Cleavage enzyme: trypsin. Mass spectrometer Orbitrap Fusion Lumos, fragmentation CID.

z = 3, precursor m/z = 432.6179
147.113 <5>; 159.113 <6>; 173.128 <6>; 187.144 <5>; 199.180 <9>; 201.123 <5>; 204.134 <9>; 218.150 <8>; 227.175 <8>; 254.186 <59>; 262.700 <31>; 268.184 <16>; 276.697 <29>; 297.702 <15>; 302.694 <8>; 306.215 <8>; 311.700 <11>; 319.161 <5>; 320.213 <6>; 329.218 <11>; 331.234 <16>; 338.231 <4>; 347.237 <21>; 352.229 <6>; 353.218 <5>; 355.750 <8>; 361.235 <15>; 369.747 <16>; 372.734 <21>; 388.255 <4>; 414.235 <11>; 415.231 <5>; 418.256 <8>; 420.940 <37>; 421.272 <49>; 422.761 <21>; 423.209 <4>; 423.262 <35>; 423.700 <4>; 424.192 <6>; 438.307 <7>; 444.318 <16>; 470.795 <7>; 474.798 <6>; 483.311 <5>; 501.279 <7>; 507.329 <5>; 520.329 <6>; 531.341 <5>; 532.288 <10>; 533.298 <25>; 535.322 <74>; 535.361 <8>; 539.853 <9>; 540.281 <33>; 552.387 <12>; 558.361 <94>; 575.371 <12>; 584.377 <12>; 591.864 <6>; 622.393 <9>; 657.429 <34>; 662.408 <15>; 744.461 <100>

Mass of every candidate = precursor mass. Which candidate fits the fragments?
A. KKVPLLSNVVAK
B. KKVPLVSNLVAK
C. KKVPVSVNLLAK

C, namely KKVPVSVNLLAK.

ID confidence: 0.99
Peak annotations: y1 +K 147.113, y2 +A 218.150, y3 +L 331.234, y4 +L 444.318, y5 +N 558.361, y6 +V 657.429, y6 2+ 329.218, y7 +S 744.461, y7 2+ 372.734, y9 2+ +PV 470.795, y10 2+ +V 520.329, y11 2+ +K 584.377, b5 552.387, b5 2+ 276.697, b6 2+ +S 320.213, b7 2+ +V 369.747, b9 2+ +NL 483.311, b10 2+ +L 539.853, b11 2+ +A 575.371, y2-NH3 201.123, b5-NH3 535.361, b5-NH3 2+ 268.184, b6-NH3 622.393, b6-NH3 2+ 311.700, b7-NH3 2+ 361.235, b8-NH3 2+ 418.256, b9-NH3 2+ 474.798, b10-NH3 2+ 531.341, internal-LL-CO 199.180, internal-LL 227.175, internal-SVNL 414.235